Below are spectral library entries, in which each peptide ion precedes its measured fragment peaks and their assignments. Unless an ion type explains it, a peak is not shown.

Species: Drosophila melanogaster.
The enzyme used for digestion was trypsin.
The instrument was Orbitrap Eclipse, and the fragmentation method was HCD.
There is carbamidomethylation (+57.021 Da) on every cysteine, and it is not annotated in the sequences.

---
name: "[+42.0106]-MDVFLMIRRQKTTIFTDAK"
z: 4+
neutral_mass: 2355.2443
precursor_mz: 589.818
mzs: [174.058,200.139,201.123,218.150,289.086,333.176,360.159,362.172,364.150,388.154,434.224,570.324,581.293,608.018,608.351,657.039,690.062,694.377,728.404,795.425,846.471,888.485,896.478,903.005]
intensities: [30.84,10.10,6.87,74.85,13.44,5.13,3.19,2.88,2.36,4.15,8.12,2.55,14.96,4.17,8.49,28.79,22.38,3.99,100.00,2.71,3.48,2.80,2.47,3.22]
ann: ["b1","y2-H2O","y2-NH3","y2","b2","y3","a3","internal DVF","internal FTD","b3","y4","y14(3+)","y5","y15(3+)","y15(3+) isotope","y16(3+)","y17(3+)","y6","y18(3+)","y7","y14-NH3(2+)","b14(2+)","y8","y15-NH3(2+)"]
Confidence: high

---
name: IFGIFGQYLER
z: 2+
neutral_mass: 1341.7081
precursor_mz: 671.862
mzs: [120.081,136.076,143.118,171.113,175.119,177.102,205.097,215.139,233.165,243.134,261.160,290.187,304.162,318.182,333.156,403.271,417.247,431.266,456.733,465.249,580.309,708.367,748.366,765.389,895.430,912.457,1025.542,1065.527,1082.562,1229.631]
intensities: [37.16,11.92,8.03,2.67,12.23,2.30,3.48,3.29,43.04,2.18,26.71,2.32,2.33,49.12,2.95,11.11,2.13,2.74,1.78,2.78,7.73,5.65,1.74,46.90,2.97,100.00,10.34,1.61,85.64,18.30]
ann: ["immonium F","immonium Y","internal GI-CO","internal GI","y1","internal FG-CO","internal FG","internal LE-CO","a2","internal LE","b2","a3","y2","b3","internal FGQ","a4","y3","b4","y7(2+)","internal FGIF","y4","y5","y6-NH3","y6","y7-NH3","y7","y8","y9-NH3","y9","y10"]
Confidence: high

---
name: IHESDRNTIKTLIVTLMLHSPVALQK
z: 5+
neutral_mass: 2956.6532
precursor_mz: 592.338
mzs: [223.156,251.150,258.144,275.171,380.192,459.291,496.797,562.318,597.815,639.332,639.833,648.338,655.413,660.373,669.383,704.880,718.917,742.446,861.482,879.500,1066.523]
intensities: [25.97,100.00,38.13,42.71,26.42,25.19,23.66,32.05,37.56,22.13,27.05,27.88,80.64,22.72,50.98,48.99,58.32,80.49,30.62,78.43,33.86]
ann: ["a2","b2","y2-NH3","y2","b3","y4","y9(2+)","y10(2+)","b10(2+)","b11-H2O(2+)","b11-H2O(2+) isotope","b11(2+)","y6","y12-H2O(2+)","y12(2+)","b12(2+)","y13(2+)","y7","b15(2+)","y8","b9"]
Confidence: high